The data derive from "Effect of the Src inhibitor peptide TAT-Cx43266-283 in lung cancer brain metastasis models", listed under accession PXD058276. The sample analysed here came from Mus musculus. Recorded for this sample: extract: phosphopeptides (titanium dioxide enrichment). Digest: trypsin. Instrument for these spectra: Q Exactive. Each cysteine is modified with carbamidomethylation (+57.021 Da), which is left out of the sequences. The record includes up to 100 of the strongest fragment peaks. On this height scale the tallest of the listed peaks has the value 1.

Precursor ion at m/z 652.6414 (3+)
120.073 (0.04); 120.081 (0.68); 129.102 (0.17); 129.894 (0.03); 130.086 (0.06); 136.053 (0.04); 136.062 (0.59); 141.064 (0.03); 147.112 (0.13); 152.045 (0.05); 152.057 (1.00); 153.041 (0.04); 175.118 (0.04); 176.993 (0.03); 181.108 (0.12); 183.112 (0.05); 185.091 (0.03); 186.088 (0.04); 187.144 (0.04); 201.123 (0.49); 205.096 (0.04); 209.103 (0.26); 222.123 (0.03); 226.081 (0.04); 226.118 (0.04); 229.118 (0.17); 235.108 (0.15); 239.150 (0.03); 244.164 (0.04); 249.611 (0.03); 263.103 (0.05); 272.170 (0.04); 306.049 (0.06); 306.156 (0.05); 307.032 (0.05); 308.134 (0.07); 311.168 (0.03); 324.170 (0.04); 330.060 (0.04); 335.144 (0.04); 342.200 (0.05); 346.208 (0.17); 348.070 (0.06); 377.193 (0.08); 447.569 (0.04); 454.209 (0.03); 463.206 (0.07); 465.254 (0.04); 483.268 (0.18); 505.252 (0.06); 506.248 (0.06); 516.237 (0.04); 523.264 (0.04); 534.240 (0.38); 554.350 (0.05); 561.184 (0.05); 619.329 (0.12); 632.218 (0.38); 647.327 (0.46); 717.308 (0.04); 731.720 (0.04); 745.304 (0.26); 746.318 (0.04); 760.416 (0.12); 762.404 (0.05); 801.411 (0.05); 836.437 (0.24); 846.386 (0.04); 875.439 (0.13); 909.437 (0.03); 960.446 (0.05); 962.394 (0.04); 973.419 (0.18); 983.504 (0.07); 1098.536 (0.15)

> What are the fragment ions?
147.112 = y1, 346.208 = y3, 483.268 = y4, 836.437 = y8, 983.504 = y9, 1098.536 = y10, 762.404 = y15 2+, 209.103 = b2, 561.184 = b6, 632.218 = b7, 745.304 = b8, 973.419 = b10, 129.102 = y1-H2O, 130.086 = y1-NH3, 465.254 = y4-H2O, 335.144 = b4-H3PO4, 463.206 = b6-H3PO4, 534.240 = b7-H3PO4, 647.327 = b8-H3PO4, 324.170 = b8-H3PO4 2+, 760.416 = b9-H3PO4, 875.439 = b10-H3PO4, 181.108 = a2, 717.308 = a8, 186.088 = internal GQ, 201.123 = internal LD-CO, 205.096 = internal FG, 226.118 = internal QP, 229.118 = internal LD, 235.108 = internal DF-CO, 263.103 = internal DF, 306.156 = internal PAH, 342.200 = internal LLD, 377.193 = internal PAHA, 505.252 = internal PAHAQ, 120.081 = imm F

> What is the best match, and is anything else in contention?
HAGS[Phospho]AGALLDFGQPAHAQK (confidence 0.99)